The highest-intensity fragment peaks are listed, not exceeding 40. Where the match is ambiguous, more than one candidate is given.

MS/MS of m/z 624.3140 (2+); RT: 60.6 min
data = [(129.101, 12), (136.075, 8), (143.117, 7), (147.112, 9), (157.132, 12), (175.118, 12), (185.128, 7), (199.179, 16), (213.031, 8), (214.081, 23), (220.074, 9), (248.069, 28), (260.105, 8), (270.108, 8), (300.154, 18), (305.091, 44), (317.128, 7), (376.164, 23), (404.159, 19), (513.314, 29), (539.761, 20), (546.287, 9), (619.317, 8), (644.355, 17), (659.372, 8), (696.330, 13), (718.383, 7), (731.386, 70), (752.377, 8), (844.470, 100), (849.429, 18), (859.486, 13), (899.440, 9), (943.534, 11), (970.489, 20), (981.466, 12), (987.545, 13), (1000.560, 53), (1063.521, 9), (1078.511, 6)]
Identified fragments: 175.118 [y1] | 220.074 [a2] | 248.069 [b2] | 305.091 [b3] | 317.128 [internal C(cam)GV] | 376.164 [a4] | 404.159 [b4] | 513.314 [y5] | 644.355 [y6] | 731.386 [y7] | 844.470 [y8] | 943.534 [y9] | 1000.560 [y10]
Candidates, best first:
1. SC(cam)GVISMPVAAR (high, 99%)
Modified residues: carbamidomethylation on C2 | Formula: C51H90N16O16S2 | Calculated monoisotopic mass: 1246.6162 Da | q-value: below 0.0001 | Protein match: Trafficking protein particle complex subunit 10 (TRAPPC10, P48553) | Organism: Homo sapiens | Precursor neutral mass: 1246.613 Da | Order not fixed by the main ion series: S1-C2, P8-A11

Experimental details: Sample organism: Homo sapiens. Sample conditions: material: retinal pigment epithelium, organelle-enriched fraction; clinical group: no AMD (Minnesota Grading System stage 1). Enzyme used for proteolysis: trypsin. The instrument was Orbitrap Fusion Lumos.